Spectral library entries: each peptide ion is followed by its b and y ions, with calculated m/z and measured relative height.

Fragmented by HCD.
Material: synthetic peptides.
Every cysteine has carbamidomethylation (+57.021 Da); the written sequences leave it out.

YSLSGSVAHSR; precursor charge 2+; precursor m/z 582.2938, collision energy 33
175.119	77	y1
251.103	230	b2
262.151	81	y2
328.677	15	y6²⁺
357.188	34	y7²⁺
364.187	10	b3
399.210	101	y3
400.704	162	y8²⁺
451.219	30	b4
457.246	127	y9²⁺
470.247	215	y4
500.762	67	y10²⁺
508.240	9	b5
569.315	112	y5
656.347	127	y6
713.369	497	y7
800.401	999	y8
913.485	345	y9
1000.517	240	y10

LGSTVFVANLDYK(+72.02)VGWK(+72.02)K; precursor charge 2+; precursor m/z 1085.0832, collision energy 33
147.113	144	y1
171.113	107	b2
258.145	91	b3
347.229	485	y2
458.261	60	b5
533.308	205	y3
590.330	999	y4
689.398	469	y5
775.435	75	b8
889.514	269	y6
1052.578	406	y7
1167.604	427	y8
1280.688	211	y9
1394.731	285	y10
1465.769	667	y11
1564.837	188	y12
1711.905	286	y13

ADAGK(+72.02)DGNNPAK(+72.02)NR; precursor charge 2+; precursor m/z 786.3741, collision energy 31
175.119	340	y1
187.071	125	b2
258.108	68	b3
289.162	245	y2
315.130	58	b4
344.151	18	b7²⁺
401.172	106	b8²⁺
443.230	3	y7²⁺
489.278	164	y3
515.246	129	b5
529.255	105	y9²⁺
560.315	79	y4
629.313	135	y10²⁺
630.273	29	b6
642.297	11	b12²⁺
657.368	999	y5
687.294	75	b7
693.342	36	y12²⁺
771.411	214	y6
801.337	18	b8
885.454	54	y7
915.380	28	b9
942.475	329	y8
1057.502	653	y9
1257.618	66	y10
1314.640	45	y11

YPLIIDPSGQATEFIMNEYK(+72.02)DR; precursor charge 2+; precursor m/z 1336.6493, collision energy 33
175.119	314	y1
261.123	692	b2
290.146	51	y2
374.207	999	b3
487.292	579	b4
490.262	76	y3
600.376	91	b5
653.325	182	y4
715.403	386	b6
782.368	48	y5
896.411	212	y6
979.452	70	y16²⁺
1027.451	344	y7
1140.535	153	y8
1287.604	233	y9
1416.646	102	y10
1517.694	182	y11
1588.731	169	y12
1716.790	45	y13
1773.811	93	y14
1860.843	70	y15
1957.896	695	y16

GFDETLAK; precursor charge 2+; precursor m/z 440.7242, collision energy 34
147.113	555	y1
205.097	281	b2
218.150	497	y2
281.166	49	y5²⁺
331.234	213	y3
412.213	170	y7²⁺
432.282	216	y4
561.324	197	y5
676.351	999	y6

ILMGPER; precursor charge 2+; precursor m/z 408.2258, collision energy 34
175.119	396	y1
227.175	166	b2
304.162	11	y2
401.214	73	y3
458.236	399	y4
589.276	999	y5
702.360	331	y6

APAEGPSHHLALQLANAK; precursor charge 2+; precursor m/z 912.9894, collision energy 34
147.113	247	y1
169.097	418	b2
218.150	438	y2
240.134	174	b3
332.193	999	y3
369.177	273	b4
403.230	950	y4
471.293	130	y9²⁺
499.246	184	b10²⁺
516.314	480	y5
534.765	191	b11²⁺
591.307	294	b12²⁺
644.373	312	y6
655.336	753	b13²⁺
700.394	182	y13²⁺
711.878	391	b14²⁺
728.905	692	y14²⁺
747.342	325	b8
757.457	218	y7
804.418	344	b16²⁺
828.494	314	y8
877.471	699	y17²⁺
884.401	265	b9
941.578	283	y9
997.485	303	b10
1068.522	440	b11
1078.637	657	y10
1181.606	583	b12
1215.696	160	y11
1309.665	377	b13
1422.749	255	b14
1456.802	340	y14
1493.786	213	b15

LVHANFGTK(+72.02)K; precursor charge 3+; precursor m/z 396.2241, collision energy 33
147.113	373	y1
213.160	24	b2
224.642	61	y3²⁺
347.229	999	y2
350.219	576	b3
421.256	305	b4
448.277	434	y3
487.756	171	y8²⁺
505.298	692	y4
535.299	348	b5
652.366	73	y5
766.409	82	y6
837.446	200	y7

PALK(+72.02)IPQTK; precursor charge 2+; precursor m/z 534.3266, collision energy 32
147.113	126	y1
169.097	673	b2
241.652	2	b4²⁺
248.160	194	y2
282.181	195	b3
298.194	4	b5²⁺
346.721	6	b6²⁺
376.219	33	y3
393.740	23	y6²⁺
410.750	4	b7²⁺
450.282	56	y7²⁺
473.272	999	y4
482.297	364	b4
586.356	263	y5
595.381	223	b5
692.434	13	b6
786.472	229	y6
820.493	26	b7
899.556	268	y7
921.540	11	b8
970.593	270	y8

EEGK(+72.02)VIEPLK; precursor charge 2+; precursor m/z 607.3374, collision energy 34
147.113	293	y1
259.092	93	b2
260.197	101	y2
300.192	23	y5²⁺
357.250	999	y3
449.784	16	y7²⁺
486.292	185	y4
516.230	29	b4
599.376	405	y5
615.298	23	b5
698.445	651	y6
728.383	18	b6
898.561	45	y7
955.582	334	y8
1084.625	19	y9

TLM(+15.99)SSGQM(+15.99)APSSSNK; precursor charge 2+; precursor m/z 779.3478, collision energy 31
147.113	63	y1
215.139	203	b2
261.156	74	y2
348.188	160	y3
362.174	169	b3
435.220	102	y4
449.206	37	b4
483.221	11	y9²⁺
511.732	47	y10²⁺
522.252	161	y5
555.248	13	y11²⁺
619.305	999	y6
672.282	110	y13²⁺
690.342	304	y7
721.319	43	b7
837.377	210	y8
868.354	6	b8
939.391	35	b9
965.436	14	y9
1022.457	280	y10
1109.489	242	y11
1196.521	263	y12
1343.557	143	y13

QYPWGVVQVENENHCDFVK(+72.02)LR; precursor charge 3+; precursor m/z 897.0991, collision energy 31
175.119	999	y1
288.203	578	y2
292.129	254	b2
389.182	210	b3
425.245	198	y6²⁺
488.319	612	y3
573.790	67	y8²⁺
587.388	57	y4
632.283	183	b5
731.351	103	b6
734.456	603	y5
816.875	106	y12²⁺
849.483	353	y6
1029.507	85	y16²⁺
1058.018	140	y17²⁺
1101.489	35	b18²⁺
1186.589	33	b10
1199.584	89	y19²⁺
1258.089	79	b20²⁺
1632.744	60	y12

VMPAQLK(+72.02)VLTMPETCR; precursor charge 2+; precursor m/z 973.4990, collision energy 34
175.119	999	y1
231.116	662	b2
328.169	128	b3
399.206	83	b4
527.265	154	b5
640.349	377	b6
840.465	501	b7
939.533	194	b8